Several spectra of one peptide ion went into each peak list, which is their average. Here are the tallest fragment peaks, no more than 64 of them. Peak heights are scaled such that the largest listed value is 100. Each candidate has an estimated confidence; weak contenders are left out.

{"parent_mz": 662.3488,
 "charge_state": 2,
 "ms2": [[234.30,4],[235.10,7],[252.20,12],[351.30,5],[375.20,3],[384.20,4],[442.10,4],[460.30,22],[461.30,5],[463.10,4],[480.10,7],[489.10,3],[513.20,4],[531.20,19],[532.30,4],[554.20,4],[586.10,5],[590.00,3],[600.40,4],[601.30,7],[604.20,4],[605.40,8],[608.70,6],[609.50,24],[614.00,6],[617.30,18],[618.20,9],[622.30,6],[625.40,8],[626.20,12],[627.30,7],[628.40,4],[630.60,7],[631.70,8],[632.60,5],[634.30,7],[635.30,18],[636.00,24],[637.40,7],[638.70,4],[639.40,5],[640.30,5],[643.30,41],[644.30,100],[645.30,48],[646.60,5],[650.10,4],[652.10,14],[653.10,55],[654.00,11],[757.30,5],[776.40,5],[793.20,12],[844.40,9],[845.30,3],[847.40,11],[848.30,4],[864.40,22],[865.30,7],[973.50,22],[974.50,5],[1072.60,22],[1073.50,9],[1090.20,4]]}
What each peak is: y4 = 460.30, y5 = 531.20, y6 = 644.30, y7 = 757.30, y8 = 844.40, y9 = 973.50, y10 = 1072.60, y11^2 = 605.40, b2 = 252.20, b4 = 480.10, b8 = 864.40, y4-18 = 442.10, y5-18 = 513.20, y6-18 = 626.20, b2-17 = 235.10, b4-17 = 463.10, b7-17 = 776.40, b8-17 = 847.40, parent-18^2 = 653.10, y4 isotope = 461.30, y5 isotope = 532.30, y6 isotope = 645.30, y8 isotope = 845.30, b8-17 isotope = 848.30, b8 isotope = 865.30, y9 isotope = 974.50
Call: NHVESILAPESK
Confidence: 99%
Matched intensity: 57%
Bonds covered: 8 of 11
Organism: Schizosaccharomyces pombe
Stretches of unproven order: P9-K12

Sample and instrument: The sample derives from Schizosaccharomyces pombe. Fragmentation used: CID. Fragments were measured at unit resolution, so match them within 0.5 m/z.